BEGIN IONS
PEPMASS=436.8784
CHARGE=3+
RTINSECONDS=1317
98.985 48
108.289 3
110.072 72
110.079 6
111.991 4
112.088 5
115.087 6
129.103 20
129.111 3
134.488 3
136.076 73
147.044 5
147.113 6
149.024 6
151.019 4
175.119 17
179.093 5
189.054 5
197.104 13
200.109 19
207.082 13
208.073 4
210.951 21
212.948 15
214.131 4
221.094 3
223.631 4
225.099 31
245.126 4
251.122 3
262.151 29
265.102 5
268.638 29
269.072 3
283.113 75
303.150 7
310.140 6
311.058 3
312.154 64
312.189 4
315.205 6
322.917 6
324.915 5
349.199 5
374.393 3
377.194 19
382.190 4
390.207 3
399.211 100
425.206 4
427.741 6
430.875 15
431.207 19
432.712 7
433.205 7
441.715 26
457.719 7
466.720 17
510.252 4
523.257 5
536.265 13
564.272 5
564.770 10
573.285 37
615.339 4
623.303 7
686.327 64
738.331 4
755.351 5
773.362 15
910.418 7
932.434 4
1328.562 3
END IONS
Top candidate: YGRPPDSHHSR (99%)
Matched intensity: 66%
Cleavages seen: 9 of 10
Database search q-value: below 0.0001
Observed mass: 1307.613 Da
Residues the ladder does not order: none
Peaks accounted for:
| m/z | ion |
|---|---|
| 110.07 | Imm-H |
| 112.09 | Imm-R-NH3 |
| 136.08 | Imm-Y |
| 175.12 | y1 |
| 197.10 | int(SH-CO) |
| 200.11 | y3++ |
| 214.13 | int(GR) |
| 221.09 | b2 |
| 225.10 | int(SH) |
| 245.13 | y2-NH3 |
| 262.15 | y2 |
| 268.64 | y4++ |
| 303.15 | y5-H2O++ |
| 310.14 | int(PPD) |
| 312.15 | y5++ |
| 349.20 | a3 |
| 377.19 | b3 |
| 399.21 | y3 |
| 430.88 | precursor-H2O+++ |
| 431.21 | precursor-NH3+++ |
| 457.72 | y8-H2O++ |
| 466.72 | y8++ |
| 536.27 | y4 |
| 564.27 | y10-H2O++ |
| 564.77 | y10-NH3++ |
| 573.29 | y10++ |
| 623.30 | y5 |
| 686.33 | b6 |
| 738.33 | y6 |
| 755.35 | b7-H2O |
| 773.36 | b7 |
| 910.42 | b8 |
| 932.43 | y8 |

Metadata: Species in the dataset: Homo sapiens and Mus musculus. The protein sample was treated with trypsin for digestion. The spectra were recorded on Q Exactive.